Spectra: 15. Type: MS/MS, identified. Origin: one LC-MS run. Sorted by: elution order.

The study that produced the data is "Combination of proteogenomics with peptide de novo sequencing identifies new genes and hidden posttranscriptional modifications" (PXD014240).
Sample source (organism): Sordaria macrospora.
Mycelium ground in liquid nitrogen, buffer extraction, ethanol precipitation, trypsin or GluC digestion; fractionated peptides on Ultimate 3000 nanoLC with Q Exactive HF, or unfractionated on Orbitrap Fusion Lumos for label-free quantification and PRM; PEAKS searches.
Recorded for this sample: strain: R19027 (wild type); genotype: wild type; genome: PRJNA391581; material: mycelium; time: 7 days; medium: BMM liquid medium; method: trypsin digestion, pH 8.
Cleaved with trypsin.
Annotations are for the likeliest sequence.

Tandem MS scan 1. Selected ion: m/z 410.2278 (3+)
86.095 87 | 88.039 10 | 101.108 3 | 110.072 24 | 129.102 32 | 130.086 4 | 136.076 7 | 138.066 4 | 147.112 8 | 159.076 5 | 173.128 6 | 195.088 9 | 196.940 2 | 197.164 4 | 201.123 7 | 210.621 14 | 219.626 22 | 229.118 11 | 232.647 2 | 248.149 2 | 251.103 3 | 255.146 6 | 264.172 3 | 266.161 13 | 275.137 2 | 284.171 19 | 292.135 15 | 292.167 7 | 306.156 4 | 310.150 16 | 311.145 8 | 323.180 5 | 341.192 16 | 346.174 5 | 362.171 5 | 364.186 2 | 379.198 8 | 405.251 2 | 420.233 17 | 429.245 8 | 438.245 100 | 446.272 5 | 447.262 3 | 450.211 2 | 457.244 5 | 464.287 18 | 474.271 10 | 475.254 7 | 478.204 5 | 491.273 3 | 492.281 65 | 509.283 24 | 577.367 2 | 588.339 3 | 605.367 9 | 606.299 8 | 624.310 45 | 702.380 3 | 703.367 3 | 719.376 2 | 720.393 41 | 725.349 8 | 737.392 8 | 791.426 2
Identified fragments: 147.112: y(1) +K | 284.171: y(2) +H | 341.192: y(3) +G | 438.245: y(4) +P | 219.626: y(4)++ | 509.283: y(5) +A | 255.146: y(5)++ | 624.310: y(6) +D | 737.392: y(7) +L | 292.167: b(2) +KY | 379.198: b(3) +S | 492.281: b(4) +I | 605.367: b(5) +L | 720.393: b(6) +D | 791.426: b(7) +A | 129.102: y(1)-H2O | 130.086: y(1)-NH3 | 266.161: y(2)-H2O | 323.180: y(3)-H2O | 420.233: y(4)-H2O | 606.299: y(6)-H2O | 719.376: y(7)-H2O | 275.137: b(2)-NH3 | 362.171: b(3)-NH3 | 474.271: b(4)-H2O | 475.254: b(4)-NH3 | 588.339: b(5)-NH3 | 702.380: b(6)-H2O | 703.367: b(6)-NH3 | 101.108: a(1) | 264.172: a(2) | 464.287: a(4) | 577.367: a(5) | 173.128: SI-CO internal | 195.088: GH internal | 201.123: SI internal | 229.118: LD internal | 251.103: YS internal | 346.174: YSI-H2O internal | 364.186: YSI internal | 86.095: Imm-L/I | 88.039: Imm-D | 110.072: Imm-H | 136.076: Imm-Y
Matches: {"KYSILDAPGHK": "99%"}

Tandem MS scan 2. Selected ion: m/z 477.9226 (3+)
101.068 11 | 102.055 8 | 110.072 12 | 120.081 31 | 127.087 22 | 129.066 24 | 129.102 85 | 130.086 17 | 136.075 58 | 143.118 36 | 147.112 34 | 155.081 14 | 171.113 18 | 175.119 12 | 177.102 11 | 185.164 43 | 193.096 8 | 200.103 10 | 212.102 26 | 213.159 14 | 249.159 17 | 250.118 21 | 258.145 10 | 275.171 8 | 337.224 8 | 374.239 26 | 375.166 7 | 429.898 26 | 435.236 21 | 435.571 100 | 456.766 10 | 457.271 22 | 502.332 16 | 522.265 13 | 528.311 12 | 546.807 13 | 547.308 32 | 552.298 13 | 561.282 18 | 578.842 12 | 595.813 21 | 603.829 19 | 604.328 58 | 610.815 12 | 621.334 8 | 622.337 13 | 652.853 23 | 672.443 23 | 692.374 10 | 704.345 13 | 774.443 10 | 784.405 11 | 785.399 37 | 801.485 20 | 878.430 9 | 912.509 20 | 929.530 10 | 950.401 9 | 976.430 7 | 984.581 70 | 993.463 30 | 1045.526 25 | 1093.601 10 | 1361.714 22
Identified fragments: 147.112: y(1) +K | 374.239: y(3) +NL | 502.332: y(4) +K | 672.443: y(6) +GL | 801.485: y(7) +E | 929.530: y(8) +Q | 546.807: y(9)++ +Y | 603.829: y(10)++ +N | 435.236: y(11)+++ +P | 129.066: b(2) +AG | 129.102: y(1)-H2O | 130.086: y(1)-NH3 | 912.509: y(8)-NH3 | 456.766: y(8)-NH3++ | 375.166: PNY internal | 102.055: Imm-E | 136.075: Imm-Y
Matches: {"AGPNYQEGLKNLK": "99%"}

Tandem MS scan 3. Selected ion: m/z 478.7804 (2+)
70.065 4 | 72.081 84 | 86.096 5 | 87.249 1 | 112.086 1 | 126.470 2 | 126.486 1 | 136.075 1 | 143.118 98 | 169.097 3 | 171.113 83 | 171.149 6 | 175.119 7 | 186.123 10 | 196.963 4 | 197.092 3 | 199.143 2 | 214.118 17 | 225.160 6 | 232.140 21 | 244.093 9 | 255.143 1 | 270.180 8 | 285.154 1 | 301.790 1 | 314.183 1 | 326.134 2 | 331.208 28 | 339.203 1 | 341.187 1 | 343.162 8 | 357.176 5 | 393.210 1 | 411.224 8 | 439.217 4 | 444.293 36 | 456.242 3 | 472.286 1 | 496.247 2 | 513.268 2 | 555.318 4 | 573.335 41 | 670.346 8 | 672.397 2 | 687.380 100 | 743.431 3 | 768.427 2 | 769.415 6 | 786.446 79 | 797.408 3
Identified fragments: 175.119: y(1) +R | 232.140: y(2) +G | 331.208: y(3) +V | 444.293: y(4) +L | 573.335: y(5) +E | 687.380: y(6) +N | 786.446: y(7) +V | 171.113: b(2) +AV | 270.180: b(3) +V | 513.268: b(5) +NE | 314.183: y(3)-NH3 | 670.346: y(6)-NH3 | 769.415: y(7)-NH3 | 143.118: a(2) | 171.149: VV-CO internal | 186.123: VN-CO internal | 199.143: VV internal | 214.118: VN internal | 244.093: NE internal | 343.162: VNE internal | 357.176: NEL internal | 456.242: VNEL internal | 72.081: Imm-V | 86.096: Imm-L/I | 112.086: Imm-R-NH3
Matches: {"AVVNELVGR": "99%"}

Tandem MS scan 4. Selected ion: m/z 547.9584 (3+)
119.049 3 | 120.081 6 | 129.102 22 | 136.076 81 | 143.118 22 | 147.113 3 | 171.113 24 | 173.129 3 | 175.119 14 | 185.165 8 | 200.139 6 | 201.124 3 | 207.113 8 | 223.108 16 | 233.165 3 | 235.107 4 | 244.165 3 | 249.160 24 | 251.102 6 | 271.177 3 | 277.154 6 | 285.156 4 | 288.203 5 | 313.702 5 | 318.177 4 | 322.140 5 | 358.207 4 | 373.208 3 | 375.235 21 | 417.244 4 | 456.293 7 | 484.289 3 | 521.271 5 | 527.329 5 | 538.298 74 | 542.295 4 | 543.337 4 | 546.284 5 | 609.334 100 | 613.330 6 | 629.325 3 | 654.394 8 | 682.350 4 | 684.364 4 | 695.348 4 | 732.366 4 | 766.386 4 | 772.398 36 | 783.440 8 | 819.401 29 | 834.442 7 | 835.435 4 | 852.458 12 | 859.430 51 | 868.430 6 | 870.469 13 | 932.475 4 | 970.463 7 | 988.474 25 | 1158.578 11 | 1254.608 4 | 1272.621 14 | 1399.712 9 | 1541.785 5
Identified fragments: 175.119: y(1) +R | 288.203: y(2) +L | 375.235: y(3) +S | 538.298: y(4) +Y | 609.334: y(5) +A | 772.398: y(6) +Y | 859.430: y(7) +S | 988.474: y(8) +E | 1158.578: y(10) +GL | 1272.621: y(11) +N | 171.113: b(2) +VA | 484.289: b(5) +AKN | 654.394: b(7) +GL | 783.440: b(8) +E | 870.469: b(9) +S | 271.177: y(2)-NH3 | 358.207: y(3)-NH3 | 521.271: y(4)-NH3 | 970.463: y(8)-H2O | 1254.608: y(11)-H2O | 852.458: b(9)-H2O | 143.118: a(2) | 456.293: a(5) | 173.129: SL-CO internal | 200.139: AK internal | 201.124: SL internal | 207.113: YA-CO internal | 223.108: SY-CO internal | 235.107: YA internal | 251.102: SY internal | 285.156: NGL internal | 322.140: SYA internal | 136.076: Imm-Y
Matches: {"VAAKNGLESYAYSLR": "99%"}

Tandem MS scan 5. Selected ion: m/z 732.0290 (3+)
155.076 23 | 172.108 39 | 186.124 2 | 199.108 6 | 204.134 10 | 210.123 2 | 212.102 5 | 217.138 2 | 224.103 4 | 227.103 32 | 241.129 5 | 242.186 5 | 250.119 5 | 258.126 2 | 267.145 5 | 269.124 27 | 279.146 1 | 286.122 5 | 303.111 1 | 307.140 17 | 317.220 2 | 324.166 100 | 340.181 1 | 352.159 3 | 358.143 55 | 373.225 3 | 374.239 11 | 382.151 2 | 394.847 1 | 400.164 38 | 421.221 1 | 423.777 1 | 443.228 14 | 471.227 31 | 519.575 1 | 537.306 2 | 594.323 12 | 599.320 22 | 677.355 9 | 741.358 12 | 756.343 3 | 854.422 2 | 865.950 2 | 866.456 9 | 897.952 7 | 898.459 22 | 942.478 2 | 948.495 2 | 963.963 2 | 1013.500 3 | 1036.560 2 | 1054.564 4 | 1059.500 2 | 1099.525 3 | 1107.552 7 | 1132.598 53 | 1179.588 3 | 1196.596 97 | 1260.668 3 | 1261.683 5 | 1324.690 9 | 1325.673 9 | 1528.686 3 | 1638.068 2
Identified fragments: 204.134: y(2) +GK | 317.220: y(3) +L | 374.239: y(4) +G | 537.306: y(5) +Y | 594.323: y(6) +G | 741.358: y(7) +M[+15.9949] | 1196.596: y(12) | 1324.690: y(13) +K | 897.952: y(17)++ | 212.102: b(3) +GGP | 269.124: b(4) +G | 400.164: b(5) +M | 186.124: y(2)-H2O | 1132.598: y(12)-CH4SO | 382.151: b(5)-H2O | 241.129: a(4) | 286.122: PGM internal | 358.143: MPE internal | 373.225: MLK internal | 471.227: PEML internal | 599.320: PEMLK internal
Matches: {"GGPGMPEMLKPSSAIM[+15.9949]GYGLGK": "99%"}

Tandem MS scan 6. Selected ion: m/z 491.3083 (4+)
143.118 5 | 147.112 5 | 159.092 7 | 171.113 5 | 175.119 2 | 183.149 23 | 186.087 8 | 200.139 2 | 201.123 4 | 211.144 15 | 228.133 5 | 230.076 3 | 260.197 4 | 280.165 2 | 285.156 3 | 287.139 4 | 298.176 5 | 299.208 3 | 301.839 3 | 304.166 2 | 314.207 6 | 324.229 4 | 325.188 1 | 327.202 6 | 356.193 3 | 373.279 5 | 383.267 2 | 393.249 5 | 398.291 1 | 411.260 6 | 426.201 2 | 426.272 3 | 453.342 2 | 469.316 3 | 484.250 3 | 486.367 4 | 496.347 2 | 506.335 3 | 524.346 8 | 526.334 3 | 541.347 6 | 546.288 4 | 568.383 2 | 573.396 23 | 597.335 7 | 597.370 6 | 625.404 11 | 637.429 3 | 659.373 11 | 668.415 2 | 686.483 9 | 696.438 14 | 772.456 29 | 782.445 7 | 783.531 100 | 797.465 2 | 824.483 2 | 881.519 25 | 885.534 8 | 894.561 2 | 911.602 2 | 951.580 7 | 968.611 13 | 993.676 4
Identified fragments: 147.112: y(1) +K | 260.197: y(2) +L | 373.279: y(3) +L | 486.367: y(4) +L | 573.396: y(5) +S | 686.483: y(6) +L | 783.531: y(7) +P | 911.602: y(8) +Q | 968.611: y(9) +G | 541.347: y(10)++ +I | 299.208: b(3) +VKA | 568.383: b(6) +VVA | 625.404: b(7) +G | 696.438: b(8) +A | 881.519: b(11) +AGG | 383.267: y(7)-H2O++ | 894.561: y(8)-NH3 | 951.580: y(9)-NH3 | 211.144: b(2)-NH3 | 143.118: AV-CO internal | 171.113: AV internal | 186.087: GQ internal | 200.139: KA internal | 201.123: LS internal | 228.133: VAG internal | 280.165: PLS-H2O internal | 285.156: GGIG internal | 298.176: PLS internal | 314.207: LSL internal | 327.202: VVAG internal | 356.193: GIGQ internal | 411.260: PLSL internal | 524.346: PLSLL internal | 637.429: PLSLLL internal
Matches: {"VKAVVAGAAGGIGQPLSLLLK": "99%"}

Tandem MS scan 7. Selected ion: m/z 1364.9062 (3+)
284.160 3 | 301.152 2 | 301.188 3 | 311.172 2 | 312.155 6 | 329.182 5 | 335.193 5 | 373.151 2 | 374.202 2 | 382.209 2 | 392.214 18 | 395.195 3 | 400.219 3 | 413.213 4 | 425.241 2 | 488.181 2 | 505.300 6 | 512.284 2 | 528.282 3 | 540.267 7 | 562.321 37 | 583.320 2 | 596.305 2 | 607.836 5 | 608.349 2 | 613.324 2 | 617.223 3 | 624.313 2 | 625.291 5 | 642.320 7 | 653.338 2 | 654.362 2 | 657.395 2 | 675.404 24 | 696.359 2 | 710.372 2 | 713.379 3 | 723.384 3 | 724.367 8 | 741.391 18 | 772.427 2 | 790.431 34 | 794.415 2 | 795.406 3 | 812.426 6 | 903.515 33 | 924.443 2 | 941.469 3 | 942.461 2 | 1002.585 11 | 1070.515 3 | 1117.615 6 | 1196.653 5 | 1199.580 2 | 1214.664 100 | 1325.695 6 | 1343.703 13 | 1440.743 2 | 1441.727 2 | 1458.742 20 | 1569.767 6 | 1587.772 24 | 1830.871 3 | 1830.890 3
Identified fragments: 335.193: y(3) +STK | 392.214: y(4) +G | 505.300: y(5) +L | 562.321: y(6) +G | 675.404: y(7) +L | 790.431: y(8) +D | 903.515: y(9) +L | 1002.585: y(10) +V | 1117.615: y(11) +D | 1214.664: y(12) +P | 607.836: y(12)++ | 1343.703: y(13) +E | 1458.742: y(14) +D | 1587.772: y(15) +E | 1830.871: y(17) +GW | 329.182: b(4) | 400.219: b(5) +A | 528.282: b(6) +Q | 642.320: b(7) +N | 741.391: b(8) +V | 812.426: b(9) +A | 941.469: b(10) +E | 1070.515: b(11) +E | 374.202: y(4)-H2O | 657.395: y(7)-H2O | 772.427: y(8)-H2O | 1196.653: y(12)-H2O | 1325.695: y(13)-H2O | 1569.767: y(15)-H2O | 311.172: b(4)-H2O | 382.209: b(5)-H2O | 624.313: b(7)-H2O | 625.291: b(7)-NH3 | 723.384: b(8)-H2O | 724.367: b(8)-NH3 | 794.415: b(9)-H2O | 795.406: b(9)-NH3 | 924.443: b(10)-NH3 | 301.188: a(4) | 312.155: PDV internal | 373.151: EGW internal | 413.213: VAQN internal | 425.241: PDVL internal | 488.181: DEGW internal | 540.267: PDVLD internal
Matches: {"SAAVAQNVAEEEDDDDDEDDEGWEDEPDVLDLGLGSTK": "99%"}

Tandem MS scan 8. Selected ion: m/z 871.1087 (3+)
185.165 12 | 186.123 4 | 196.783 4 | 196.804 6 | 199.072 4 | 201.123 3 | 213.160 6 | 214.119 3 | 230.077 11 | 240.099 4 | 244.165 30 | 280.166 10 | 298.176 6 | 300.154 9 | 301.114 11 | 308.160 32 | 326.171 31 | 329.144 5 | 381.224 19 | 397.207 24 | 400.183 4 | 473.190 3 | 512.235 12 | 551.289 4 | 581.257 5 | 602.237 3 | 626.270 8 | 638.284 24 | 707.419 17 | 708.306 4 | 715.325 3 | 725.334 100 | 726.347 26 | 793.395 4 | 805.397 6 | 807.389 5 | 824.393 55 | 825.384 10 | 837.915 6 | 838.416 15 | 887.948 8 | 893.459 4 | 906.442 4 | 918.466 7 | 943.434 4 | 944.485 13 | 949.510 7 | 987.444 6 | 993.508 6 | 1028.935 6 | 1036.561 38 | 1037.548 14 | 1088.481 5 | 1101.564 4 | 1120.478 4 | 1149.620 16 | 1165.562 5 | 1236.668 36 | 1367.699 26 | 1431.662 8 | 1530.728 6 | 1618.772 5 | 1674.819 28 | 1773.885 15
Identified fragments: 244.165: y(2) +PK | 381.224: y(3) +H | 707.419: y(7) | 949.510: y(9) +NQ | 1036.561: y(10) +S | 1149.620: y(11) +L | 1236.668: y(12) +S | 1367.699: y(13) +M | 1674.819: y(16) +GSY | 837.915: y(16)++ | 1773.885: y(17) +V | 993.508: y(19)++ +VL | 326.171: b(3) +[-17.0265]-QTI | 397.207: b(4) +A | 512.235: b(5) +D | 626.270: b(6) +N | 725.334: b(7) +V | 838.416: b(8) +L | 308.160: b(3)-H2O | 708.306: b(7)-NH3 | 298.176: a(3) | 185.165: VL-CO internal | 186.123: NV-CO internal | 201.123: SL internal | 213.160: VL internal | 214.119: NV internal | 230.077: DN internal | 300.154: IAD internal | 301.114: ADN internal | 329.144: DNV internal | 400.183: ADNV internal
Matches: {"[-17.0265]-QTIADNVLVGSYMSLSNQGGLVHPK": "99%"}

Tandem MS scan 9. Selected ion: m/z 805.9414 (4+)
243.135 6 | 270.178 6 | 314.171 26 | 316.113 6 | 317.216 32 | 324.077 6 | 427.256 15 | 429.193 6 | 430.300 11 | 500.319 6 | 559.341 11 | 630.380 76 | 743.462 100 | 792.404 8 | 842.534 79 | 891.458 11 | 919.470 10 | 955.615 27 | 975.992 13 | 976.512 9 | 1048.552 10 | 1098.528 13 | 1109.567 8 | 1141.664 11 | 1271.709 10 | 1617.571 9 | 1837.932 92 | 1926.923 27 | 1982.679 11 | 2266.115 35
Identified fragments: 317.216: y(3) +LGK | 430.300: y(4) +L | 559.341: y(5) +E | 630.380: y(6) +A | 743.462: y(7) +L | 842.534: y(8) +V | 955.615: y(9) +L | 1141.664: y(11) +DA | 270.178: b(3) +VAV | 792.404: b(9) | 1837.932: b(22) | 919.470: b(22)++ | 975.992: b(23)++ +I | 2266.115: b(26) +EDA | 243.135: IE internal | 314.171: LAE internal | 316.113: EDA internal | 427.256: LAEL internal | 429.193: IEDA internal
Matches: {"VAVAGDAAHATGPHLGAGGGLGIEDALVLAELLGK": "90%"}

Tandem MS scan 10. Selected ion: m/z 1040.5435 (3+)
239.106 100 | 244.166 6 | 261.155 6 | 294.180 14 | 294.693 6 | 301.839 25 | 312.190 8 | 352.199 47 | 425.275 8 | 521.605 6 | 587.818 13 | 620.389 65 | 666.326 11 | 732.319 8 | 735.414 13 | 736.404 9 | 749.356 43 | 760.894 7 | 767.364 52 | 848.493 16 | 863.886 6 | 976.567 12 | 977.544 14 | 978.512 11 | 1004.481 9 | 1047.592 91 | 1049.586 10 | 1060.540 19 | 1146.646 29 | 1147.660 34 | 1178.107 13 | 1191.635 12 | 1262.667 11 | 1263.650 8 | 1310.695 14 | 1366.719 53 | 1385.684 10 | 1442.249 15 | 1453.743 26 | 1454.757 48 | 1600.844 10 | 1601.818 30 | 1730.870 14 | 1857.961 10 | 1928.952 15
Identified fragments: 620.389: y(5) | 735.414: y(6) +D | 848.493: y(7) +L | 976.567: y(8) +Q | 1047.592: y(9) +A | 1146.646: y(10) +V | 1600.844: y(14) | 1857.961: y(16) +QE | 1928.952: y(17) +A | 352.199: b(3) +THL | 666.326: b(6) +QDA | 767.364: b(7) +T | 1191.635: b(11) | 1262.667: b(12) +A | 749.356: b(7)-H2O | 1060.540: b(10)-H2O | 587.818: b(11)-NH3++ | 294.180: TPL-H2O internal | 312.190: TPL internal | 425.275: PLTL internal
Matches: {"THLQDATPLTLAQEFSGYVAQLDFGIKR": "90%"}

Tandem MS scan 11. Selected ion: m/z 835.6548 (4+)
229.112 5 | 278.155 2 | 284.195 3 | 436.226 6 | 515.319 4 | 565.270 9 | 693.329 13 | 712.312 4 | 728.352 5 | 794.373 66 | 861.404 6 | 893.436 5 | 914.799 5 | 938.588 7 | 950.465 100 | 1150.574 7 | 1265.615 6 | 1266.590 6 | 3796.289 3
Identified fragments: 436.226: y(3) +NFR | 565.270: y(4) +E | 693.329: y(5) +Q | 794.373: y(6) +T | 893.436: y(7) +V | 950.465: y(8) +G | 1150.574: y(10) +SL | 1265.615: y(11) +D | 861.404: b(7) | 728.352: b(6)-H2O
Matches: {"EKM[+15.9949]DLIDLDEDTIDAEVLDSLGVTQENFR": "90%"}

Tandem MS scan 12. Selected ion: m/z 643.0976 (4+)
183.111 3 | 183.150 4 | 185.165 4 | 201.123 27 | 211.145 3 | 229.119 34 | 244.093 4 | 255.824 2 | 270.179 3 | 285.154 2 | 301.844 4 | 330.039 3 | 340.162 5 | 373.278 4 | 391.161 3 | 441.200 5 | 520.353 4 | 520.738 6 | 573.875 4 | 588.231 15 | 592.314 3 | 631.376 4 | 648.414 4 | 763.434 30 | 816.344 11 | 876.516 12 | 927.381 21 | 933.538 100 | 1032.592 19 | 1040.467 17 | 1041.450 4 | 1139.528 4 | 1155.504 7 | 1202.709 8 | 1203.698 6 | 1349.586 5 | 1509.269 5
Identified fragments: 373.278: y(3) +LLK | 520.353: y(4) +F | 648.414: y(5) +Q | 763.434: y(6) +D | 876.516: y(7) +I | 933.538: y(8) +G | 1032.592: y(9) +V | 1202.709: y(11) +GL | 229.119: b(2) +VE | 816.344: b(7) | 1041.450: b(10) +PAG | 1155.504: b(11) +N | 631.376: y(5)-NH3 | 201.123: a(2) | 183.150: PI-CO internal | 211.145: PI internal | 244.093: DQ internal | 270.179: IVG internal | 285.154: GNI internal | 340.162: PAGN internal | 391.161: DQF internal | 441.200: PIDD internal | 588.231: PIDDM[+15.9949] internal
Matches: {"VEPIDDM[+15.9949]PAGNIVGLVGIDQFLLK": "99%"}

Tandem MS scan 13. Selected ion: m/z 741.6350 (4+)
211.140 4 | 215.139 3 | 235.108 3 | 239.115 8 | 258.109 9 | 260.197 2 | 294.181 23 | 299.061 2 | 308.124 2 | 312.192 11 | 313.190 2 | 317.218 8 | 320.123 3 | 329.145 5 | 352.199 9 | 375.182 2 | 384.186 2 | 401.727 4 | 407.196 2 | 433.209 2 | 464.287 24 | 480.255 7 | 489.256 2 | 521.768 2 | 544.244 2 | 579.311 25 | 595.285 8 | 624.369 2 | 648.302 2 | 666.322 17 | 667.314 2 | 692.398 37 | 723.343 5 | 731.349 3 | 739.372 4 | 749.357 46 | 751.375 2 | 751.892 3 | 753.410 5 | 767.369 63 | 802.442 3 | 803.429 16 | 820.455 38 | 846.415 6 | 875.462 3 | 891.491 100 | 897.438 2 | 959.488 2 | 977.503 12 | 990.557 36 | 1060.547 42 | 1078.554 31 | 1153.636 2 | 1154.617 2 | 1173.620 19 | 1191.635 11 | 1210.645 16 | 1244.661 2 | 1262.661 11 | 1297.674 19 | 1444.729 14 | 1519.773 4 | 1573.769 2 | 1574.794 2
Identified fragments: 260.197: y(2) +IK | 317.218: y(3) +G | 464.287: y(4) +F | 579.311: y(5) +D | 692.398: y(6) +L | 820.455: y(7) +Q | 891.491: y(8) +A | 990.557: y(9) +V | 1153.636: y(10) +Y | 1210.645: y(11) +G | 1297.674: y(12) +S | 1444.729: y(13) +F | 1573.769: y(14) +E | 239.115: b(2) +TH | 352.199: b(3) +L | 480.255: b(4) +Q | 595.285: b(5) +D | 666.322: b(6) +A | 767.369: b(7) +T | 384.186: b(7)++ | 977.503: b(9) +PL | 489.256: b(9)++ | 1078.554: b(10) +T | 1191.635: b(11) +L | 1262.661: b(12) +A | 1519.773: b(14) +QE | 802.442: y(7)-H2O | 803.429: y(7)-NH3 | 401.727: y(7)-H2O++ | 648.302: b(6)-H2O | 749.357: b(7)-H2O | 375.182: b(7)-H2O++ | 846.415: b(8)-H2O | 959.488: b(9)-H2O | 1060.547: b(10)-H2O | 1173.620: b(11)-H2O | 1244.661: b(12)-H2O | 751.375: b(14)-H2O++ | 897.438: b(17)-NH3++ | 739.372: a(7) | 215.139: LT internal | 235.108: FS internal | 258.109: QE internal | 294.181: TPL-H2O internal | 308.124: SGY internal | 312.192: TPL internal | 320.123: DFG internal | 329.145: AQE internal | 433.209: LDFG internal | 624.369: PLTLAQ internal
Matches: {"THLQDATPLTLAQEFSGYVAQLDFGIK": "99%"}

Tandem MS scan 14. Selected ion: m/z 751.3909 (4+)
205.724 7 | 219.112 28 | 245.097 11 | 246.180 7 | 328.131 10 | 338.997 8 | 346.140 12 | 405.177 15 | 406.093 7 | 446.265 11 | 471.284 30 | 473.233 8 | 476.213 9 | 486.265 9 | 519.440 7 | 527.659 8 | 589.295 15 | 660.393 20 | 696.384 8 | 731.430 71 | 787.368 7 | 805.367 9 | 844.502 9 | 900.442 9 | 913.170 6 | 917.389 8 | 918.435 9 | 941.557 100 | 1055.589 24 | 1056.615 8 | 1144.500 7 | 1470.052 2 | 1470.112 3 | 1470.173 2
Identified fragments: 246.180: y(2) +VK | 446.265: y(4) +AE | 660.393: y(6) +TL | 731.430: y(7) +A | 844.502: y(8) +I | 941.557: y(9) +P | 471.284: y(9)++ | 1055.589: y(10) +N | 219.112: b(2) +AF | 405.177: b(4) +AD | 476.213: b(5) +A | 589.295: b(6) +L | 805.367: b(8) +DT | 787.368: b(8)-H2O | 900.442: b(9)-H2O | 245.097: PM[+15.9949] internal | 328.131: PM[+15.9949]T-H2O internal | 346.140: PM[+15.9949]T internal
Matches: {"AFADALDTIPM[+15.9949]TLAENSGLNPIATLAEVK": "90%"}

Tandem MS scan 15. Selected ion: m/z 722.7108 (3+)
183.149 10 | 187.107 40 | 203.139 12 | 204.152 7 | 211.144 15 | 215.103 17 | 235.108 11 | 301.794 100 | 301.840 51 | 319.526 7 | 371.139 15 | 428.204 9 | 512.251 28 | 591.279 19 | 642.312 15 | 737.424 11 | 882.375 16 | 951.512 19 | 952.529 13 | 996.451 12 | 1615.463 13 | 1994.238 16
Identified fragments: 203.139: y(2) +LA | 591.279: y(6) | 215.103: b(2) +DV | 642.312: b(6) | 951.512: b(9) +PIV | 187.107: a(2) | 512.251: PLWD internal
Matches: {"DVLGQEPIVLPLWDPM[+15.9949]GSLA": "90%"}